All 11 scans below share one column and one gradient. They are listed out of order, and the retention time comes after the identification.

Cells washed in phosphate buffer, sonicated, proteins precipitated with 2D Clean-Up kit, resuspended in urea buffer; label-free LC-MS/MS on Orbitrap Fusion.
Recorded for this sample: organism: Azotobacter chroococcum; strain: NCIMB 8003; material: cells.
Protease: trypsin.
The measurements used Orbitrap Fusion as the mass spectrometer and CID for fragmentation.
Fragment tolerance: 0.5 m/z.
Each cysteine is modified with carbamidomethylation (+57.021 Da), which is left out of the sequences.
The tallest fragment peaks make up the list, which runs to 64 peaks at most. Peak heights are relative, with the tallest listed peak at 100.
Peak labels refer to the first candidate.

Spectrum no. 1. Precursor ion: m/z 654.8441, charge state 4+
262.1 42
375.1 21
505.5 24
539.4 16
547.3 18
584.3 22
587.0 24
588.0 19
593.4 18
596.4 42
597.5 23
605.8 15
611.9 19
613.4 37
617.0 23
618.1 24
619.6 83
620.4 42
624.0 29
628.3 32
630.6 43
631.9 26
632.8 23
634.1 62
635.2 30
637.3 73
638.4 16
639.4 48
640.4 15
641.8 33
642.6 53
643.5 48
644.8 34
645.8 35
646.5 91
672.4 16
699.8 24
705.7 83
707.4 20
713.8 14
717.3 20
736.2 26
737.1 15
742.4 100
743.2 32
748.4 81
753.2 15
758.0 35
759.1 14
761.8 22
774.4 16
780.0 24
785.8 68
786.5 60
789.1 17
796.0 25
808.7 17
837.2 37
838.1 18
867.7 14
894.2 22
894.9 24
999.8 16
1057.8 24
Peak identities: 505.5 = y(10)^2, 587.0 = y(11)^2 +Y, 707.4 = y(13)^2 +LQ, 758.0 = y(14)^2 +T, 808.7 = y(15)^2 +T, 837.2 = y(16)^2 +G, 894.2 = y(17)^2 +N, 596.4 = y(17)^3, 634.1 = y(18)^3 +L, 1057.8 = y(20)^2 +VD, 705.7 = y(20)^3, 748.4 = y(21)^3 +Q, 375.1 = b(3) +NM[+15.9949]I, 717.3 = b(6) +QVD, 584.3 = b(5)-H2O, 262.1 = y(2) or b(2), 785.8 = y(22)^3 or b(22)^3
Top candidate: NM[+15.9949]IQVDLNGTTLQYPVKSAHGASR
Chance of being right: 99%
Alternative assignments: none
RT: 49.0 min

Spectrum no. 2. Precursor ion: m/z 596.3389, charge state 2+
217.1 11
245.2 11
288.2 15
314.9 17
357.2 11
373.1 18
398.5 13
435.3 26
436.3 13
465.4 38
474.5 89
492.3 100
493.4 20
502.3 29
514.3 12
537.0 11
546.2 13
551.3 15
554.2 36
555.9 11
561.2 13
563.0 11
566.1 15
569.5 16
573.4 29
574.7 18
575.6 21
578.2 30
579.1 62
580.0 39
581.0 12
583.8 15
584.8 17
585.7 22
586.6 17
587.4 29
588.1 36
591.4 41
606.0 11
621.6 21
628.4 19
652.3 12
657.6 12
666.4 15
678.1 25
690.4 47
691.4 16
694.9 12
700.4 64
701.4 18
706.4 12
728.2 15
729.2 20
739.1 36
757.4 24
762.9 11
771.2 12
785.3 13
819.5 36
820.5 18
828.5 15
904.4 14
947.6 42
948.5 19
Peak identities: 288.2 = y(2) +LR, 435.3 = y(3) +F, 492.3 = y(4) +G, 591.4 = y(5) +V, 690.4 = y(6) +V, 819.5 = y(7) +E, 947.6 = y(8) +Q, 474.5 = y(8)^2, 245.2 = b(2) +LM, 373.1 = b(3) +Q, 502.3 = b(4) +E, 700.4 = b(6) +VV, 757.4 = b(7) +G, 904.4 = b(8) +F, 217.1 = a(2), 587.4 = prec-H2O^2, 493.4 = y(4) isotope, 691.4 = y(6) isotope, 701.4 = b(6) isotope, 820.5 = y(7) isotope, 948.5 = y(8) isotope
Top candidate: LMQEVVGFLR
Chance of being right: 99%
Alternative assignments: none
RT: 66.9 min

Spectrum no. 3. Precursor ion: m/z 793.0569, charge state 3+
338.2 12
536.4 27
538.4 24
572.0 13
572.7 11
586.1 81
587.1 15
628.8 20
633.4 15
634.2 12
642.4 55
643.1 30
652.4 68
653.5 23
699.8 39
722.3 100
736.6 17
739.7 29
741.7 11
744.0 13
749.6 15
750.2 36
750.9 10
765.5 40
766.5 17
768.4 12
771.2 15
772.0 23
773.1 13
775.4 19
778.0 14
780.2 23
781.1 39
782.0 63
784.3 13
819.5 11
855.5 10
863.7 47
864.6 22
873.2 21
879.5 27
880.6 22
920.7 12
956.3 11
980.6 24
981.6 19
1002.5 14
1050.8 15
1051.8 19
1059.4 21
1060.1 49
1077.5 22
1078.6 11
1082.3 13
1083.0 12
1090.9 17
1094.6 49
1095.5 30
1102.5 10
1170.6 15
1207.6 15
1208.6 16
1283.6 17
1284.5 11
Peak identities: 338.2 = y(2) +YR, 538.4 = y(4) +SL, 652.4 = y(5) +N, 765.5 = y(6) +L, 879.5 = y(7) +N, 980.6 = y(8) +T, 1094.6 = y(9) +N, 1207.6 = y(10) +I, 780.2 = y(13)^2 +HDV, 873.2 = y(14)^2 +W, 1059.4 = y(17)^2 +DEE, 819.5 = b(6), 536.4 = b(8)^2 +HD, 1170.6 = b(9) +V, 586.1 = b(9)^2, 1283.6 = b(10) +I, 642.4 = b(10)^2, 750.2 = b(12)^2 +NT, 863.7 = b(14)^2 +NL, 920.7 = b(15)^2 +N, 633.4 = b(5) or b(10)-H2O^2, 653.5 = y(5) isotope, 766.5 = y(6) isotope, 981.6 = y(8) isotope, 1095.5 = y(9) isotope, 1284.5 = b(10) isotope
Top candidate: MKDEEWHDVINTNLNSLYR
Chance of being right: 99%
Alternative assignments: none
RT: 60.9 min

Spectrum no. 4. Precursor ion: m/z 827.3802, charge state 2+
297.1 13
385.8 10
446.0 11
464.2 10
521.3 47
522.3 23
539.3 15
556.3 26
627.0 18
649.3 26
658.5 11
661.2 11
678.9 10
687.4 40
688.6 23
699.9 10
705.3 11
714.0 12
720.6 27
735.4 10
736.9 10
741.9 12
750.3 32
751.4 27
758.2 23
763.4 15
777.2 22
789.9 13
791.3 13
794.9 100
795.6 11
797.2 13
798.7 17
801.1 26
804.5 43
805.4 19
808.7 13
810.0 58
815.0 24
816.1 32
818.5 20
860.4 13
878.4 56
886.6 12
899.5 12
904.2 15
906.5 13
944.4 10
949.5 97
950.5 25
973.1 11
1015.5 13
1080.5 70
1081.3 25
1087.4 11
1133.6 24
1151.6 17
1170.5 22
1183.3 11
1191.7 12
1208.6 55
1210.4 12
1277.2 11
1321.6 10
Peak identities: 464.2 = y(4), 521.3 = y(5) +G, 649.3 = y(6) +Q, 750.3 = y(7) +T, 878.4 = y(8) +Q, 949.5 = y(9) +A, 1080.5 = y(10) +M, 1151.6 = y(11) +A, 1208.6 = y(12) +G, 1321.6 = y(13) +L, 705.3 = b(8), 1133.6 = b(12), 860.4 = y(8)-H2O, 556.3 = b(7)-H2O, 687.4 = b(8)-H2O, 818.5 = prec-H2O^2, 688.6 = b(8)-H2O isotope, 950.5 = y(9) isotope
Top candidate: GMGSLGAMAQTQGSSDR
Chance of being right: 99%
Alternative assignments: none
RT: 43.2 min

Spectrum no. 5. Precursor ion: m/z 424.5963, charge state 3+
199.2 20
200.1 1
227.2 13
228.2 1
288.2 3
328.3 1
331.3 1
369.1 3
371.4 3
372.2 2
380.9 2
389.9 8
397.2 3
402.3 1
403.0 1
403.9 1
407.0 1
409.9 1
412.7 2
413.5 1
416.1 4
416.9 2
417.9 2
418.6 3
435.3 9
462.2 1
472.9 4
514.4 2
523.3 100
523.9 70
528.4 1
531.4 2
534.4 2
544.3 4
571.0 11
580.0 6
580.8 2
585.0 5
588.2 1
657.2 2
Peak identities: 472.9 = y(8)^2, 523.3 = y(9)^2 +T, 580.0 = y(10)^2 +I, 227.2 = b(2) +LI, 571.0 = y(10)-H2O^2, 199.2 = a(2)
Top candidate: LITLKDEQLAK
Chance of being right: 99%
Alternative assignments: none
RT: 39.7 min

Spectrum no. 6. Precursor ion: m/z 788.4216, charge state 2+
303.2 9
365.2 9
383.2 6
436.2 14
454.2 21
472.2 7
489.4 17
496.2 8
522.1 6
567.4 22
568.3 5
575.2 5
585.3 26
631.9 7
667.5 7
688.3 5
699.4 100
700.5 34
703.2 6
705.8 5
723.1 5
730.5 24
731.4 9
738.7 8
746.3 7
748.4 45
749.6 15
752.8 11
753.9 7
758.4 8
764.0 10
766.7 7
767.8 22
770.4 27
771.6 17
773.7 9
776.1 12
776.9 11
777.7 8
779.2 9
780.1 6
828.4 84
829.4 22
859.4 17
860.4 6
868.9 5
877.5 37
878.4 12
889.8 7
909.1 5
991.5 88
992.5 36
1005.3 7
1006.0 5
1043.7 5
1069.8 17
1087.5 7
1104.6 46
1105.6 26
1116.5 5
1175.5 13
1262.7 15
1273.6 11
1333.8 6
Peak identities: 303.2 = y(2) +QR, 489.4 = y(3) +W, 699.4 = y(5) +PL, 828.4 = y(6) +E, 991.5 = y(7) +Y, 496.2 = y(7)^2, 1104.6 = y(8) +L, 1262.7 = y(10) +SA, 631.9 = y(10)^2, 1333.8 = y(11) +A, 667.5 = y(11)^2, 748.4 = b(7), 877.5 = b(8) +E, 1273.6 = b(11) +PLW, 383.2 = b(4)-H2O, 454.2 = b(5)-H2O, 567.4 = b(6)-H2O, 730.5 = b(7)-H2O, 859.4 = b(8)-H2O, 585.3 = b(6) or y(4)-NH3, 700.5 = y(5) isotope, 731.4 = b(7)-H2O isotope, 749.6 = b(7) isotope, 829.4 = y(6) isotope, 860.4 = b(8)-H2O isotope, 878.4 = b(8) isotope, 992.5 = y(7) isotope, 1105.6 = y(8) isotope
Top candidate: EIASALYEPLWQR
Chance of being right: 99%
Alternative assignments: none
RT: 70.7 min

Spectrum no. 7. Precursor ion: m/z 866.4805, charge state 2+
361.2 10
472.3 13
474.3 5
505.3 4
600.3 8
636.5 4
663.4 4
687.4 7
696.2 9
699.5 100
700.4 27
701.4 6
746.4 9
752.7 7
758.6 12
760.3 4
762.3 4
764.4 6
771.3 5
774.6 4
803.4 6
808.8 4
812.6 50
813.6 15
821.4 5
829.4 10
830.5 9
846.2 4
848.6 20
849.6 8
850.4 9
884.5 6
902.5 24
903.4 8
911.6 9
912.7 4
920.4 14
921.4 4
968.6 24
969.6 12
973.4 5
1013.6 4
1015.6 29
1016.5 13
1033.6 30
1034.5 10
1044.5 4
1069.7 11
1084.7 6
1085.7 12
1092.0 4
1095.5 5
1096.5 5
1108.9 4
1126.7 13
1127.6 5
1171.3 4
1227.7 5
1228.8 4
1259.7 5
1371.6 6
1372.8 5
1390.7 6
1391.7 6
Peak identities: 361.2 = y(3) +SVR, 474.3 = y(4) +I, 699.5 = y(6) +PQ, 812.6 = y(7) +L, 911.6 = y(8) +V, 968.6 = y(9) +G, 1069.7 = y(10) +T, 1126.7 = y(11) +G, 1227.7 = y(12) +T, 505.3 = b(4), 663.4 = b(6) +TG, 764.4 = b(7) +T, 821.4 = b(8) +G, 920.4 = b(9) +V, 1033.6 = b(10) +L, 1371.6 = b(13) +PQI, 746.4 = b(7)-H2O, 803.4 = b(8)-H2O, 902.5 = b(9)-H2O, 1015.6 = b(10)-H2O, 700.4 = y(6) isotope, 813.6 = y(7) isotope, 903.4 = b(9)-H2O isotope, 912.7 = y(8) isotope, 921.4 = b(9) isotope, 969.6 = y(9) isotope, 1016.5 = b(10)-H2O isotope, 1034.5 = b(10) isotope, 1127.6 = y(11) isotope, 1228.8 = y(12) isotope, 1372.8 = b(13) isotope
Top candidate: IFDETGTGVLPQISVR
Chance of being right: 99%
Alternative assignments: none
RT: 69.6 min

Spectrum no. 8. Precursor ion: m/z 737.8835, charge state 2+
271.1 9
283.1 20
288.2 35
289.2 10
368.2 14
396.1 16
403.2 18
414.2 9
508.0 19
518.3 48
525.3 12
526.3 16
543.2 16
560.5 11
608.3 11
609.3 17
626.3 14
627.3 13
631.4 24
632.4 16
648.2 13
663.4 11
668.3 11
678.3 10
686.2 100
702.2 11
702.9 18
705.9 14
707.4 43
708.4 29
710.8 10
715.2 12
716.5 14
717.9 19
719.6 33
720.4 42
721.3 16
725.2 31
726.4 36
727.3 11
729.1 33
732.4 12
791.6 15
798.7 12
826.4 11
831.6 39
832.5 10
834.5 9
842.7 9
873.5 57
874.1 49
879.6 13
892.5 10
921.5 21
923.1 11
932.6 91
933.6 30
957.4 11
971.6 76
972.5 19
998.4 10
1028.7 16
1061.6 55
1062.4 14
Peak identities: 288.2 = y(2) +LR, 403.2 = y(3) +D, 518.3 = y(4) +D, 631.4 = y(5) +L, 732.4 = y(6) +T, 831.6 = y(7) +V, 932.6 = y(8) +T, 1061.6 = y(9) +E, 414.2 = b(4), 543.2 = b(5) +E, 283.1 = b(3)-H2O, 525.3 = b(5)-H2O, 526.3 = b(5)-NH3, 626.3 = b(6)-H2O, 726.4 = b(7)-NH3, 826.4 = b(8)-H2O, 729.1 = prec-H2O^2, 727.3 = b(7)-NH3 isotope, 832.5 = y(7) isotope, 933.6 = y(8) isotope, 1062.4 = y(9) isotope
Top candidate: EGNLETVTLDDLR
Chance of being right: 99%
Alternative assignments: none
RT: 62.3 min

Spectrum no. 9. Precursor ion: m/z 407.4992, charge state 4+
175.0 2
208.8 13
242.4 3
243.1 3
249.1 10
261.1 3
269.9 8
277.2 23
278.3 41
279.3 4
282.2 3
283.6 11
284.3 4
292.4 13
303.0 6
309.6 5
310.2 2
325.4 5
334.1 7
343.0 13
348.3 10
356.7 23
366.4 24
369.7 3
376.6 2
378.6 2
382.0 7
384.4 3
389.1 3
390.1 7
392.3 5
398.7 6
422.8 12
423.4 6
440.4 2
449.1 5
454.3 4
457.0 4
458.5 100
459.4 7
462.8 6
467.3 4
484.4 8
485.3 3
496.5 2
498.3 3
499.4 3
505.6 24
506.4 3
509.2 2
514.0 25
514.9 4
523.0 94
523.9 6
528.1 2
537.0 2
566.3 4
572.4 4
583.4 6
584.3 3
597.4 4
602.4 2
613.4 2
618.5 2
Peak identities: 208.8 = y(3)^2 +LKR, 366.4 = y(6)^2 +LSD, 422.8 = y(7)^2 +L, 458.5 = y(8)^2 +A, 523.0 = y(9)^2 +E, 484.4 = b(4), 583.4 = b(5) +V, 292.4 = b(5)^2, 356.7 = b(6)^2 +E, 514.0 = y(9)-H2O^2, 505.6 = b(9)^2 or y(13)^3, 485.3 = b(4) isotope, 584.3 = b(5) isotope
Top candidate: LKQNVEALLSDLKR
Chance of being right: 99%
Alternative assignments: none
RT: 51.4 min

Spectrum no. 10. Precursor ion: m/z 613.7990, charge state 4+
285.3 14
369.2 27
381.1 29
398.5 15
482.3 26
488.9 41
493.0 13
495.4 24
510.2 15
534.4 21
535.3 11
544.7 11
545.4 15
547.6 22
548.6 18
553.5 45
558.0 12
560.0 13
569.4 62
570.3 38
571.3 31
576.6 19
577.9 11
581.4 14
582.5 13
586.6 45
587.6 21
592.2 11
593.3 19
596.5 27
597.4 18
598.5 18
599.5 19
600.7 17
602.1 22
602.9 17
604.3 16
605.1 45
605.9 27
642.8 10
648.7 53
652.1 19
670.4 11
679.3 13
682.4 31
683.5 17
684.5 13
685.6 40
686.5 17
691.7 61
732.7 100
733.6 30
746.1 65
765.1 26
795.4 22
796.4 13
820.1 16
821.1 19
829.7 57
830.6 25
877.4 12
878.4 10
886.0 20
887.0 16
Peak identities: 369.2 = y(3) +HGR, 482.3 = y(4) +L, 569.4 = y(5) +S, 682.4 = y(6) +L, 732.7 = y(14)^2, 488.9 = y(14)^3, 553.5 = y(16)^3 +GH, 586.6 = y(17)^3 +V, 648.7 = y(18)^3 +W, 691.7 = y(19)^3 +E, 381.1 = b(3) +CGY, 510.2 = b(4) +E, 795.4 = b(6) +WV, 495.4 = b(8)^2 +GH, 886.0 = b(16)^2, 765.1 = b(14)^2 or y(21)^3, 829.7 = y(16)^2 or b(15)^2, 683.5 = y(6) isotope, 796.4 = b(6) isotope
Top candidate: CGYEWVGHPGVDNGELLSLHGR
Chance of being right: 99%
Alternative assignments: none
RT: 56.4 min

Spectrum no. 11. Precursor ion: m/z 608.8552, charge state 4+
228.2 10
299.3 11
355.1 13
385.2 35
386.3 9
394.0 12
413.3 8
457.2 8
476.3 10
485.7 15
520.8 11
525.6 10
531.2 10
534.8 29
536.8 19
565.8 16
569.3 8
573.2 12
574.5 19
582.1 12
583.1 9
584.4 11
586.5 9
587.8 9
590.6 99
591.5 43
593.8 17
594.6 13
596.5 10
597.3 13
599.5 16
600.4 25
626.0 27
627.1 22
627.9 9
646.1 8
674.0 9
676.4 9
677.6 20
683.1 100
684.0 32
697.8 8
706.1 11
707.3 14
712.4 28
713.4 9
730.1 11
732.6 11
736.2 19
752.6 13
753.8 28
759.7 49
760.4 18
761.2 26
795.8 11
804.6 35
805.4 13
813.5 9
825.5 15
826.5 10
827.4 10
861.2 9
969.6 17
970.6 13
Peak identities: 385.2 = y(3) +PLR, 599.5 = y(5) +TL, 590.6 = y(11)^2, 626.0 = y(12)^2 +A, 683.1 = y(13)^2 +N, 761.2 = y(15)^2 +GV, 804.6 = y(16)^2 +S, 861.2 = y(17)^2 +I, 759.7 = y(23)^3, 228.2 = b(3) +GVA, 299.3 = b(4) +A, 712.4 = b(8), 825.5 = b(9) +I, 534.8 = b(12)^2 +SGV, 732.6 = y(14)^2 or b(16)^2, 969.6 = y(9) or b(11), 386.3 = y(3) isotope, 826.5 = b(9) isotope
Top candidate: GVAAGDQLISGVNAPIKAGNTLPLR
Chance of being right: 99%
Alternative assignments: none
RT: 61.8 min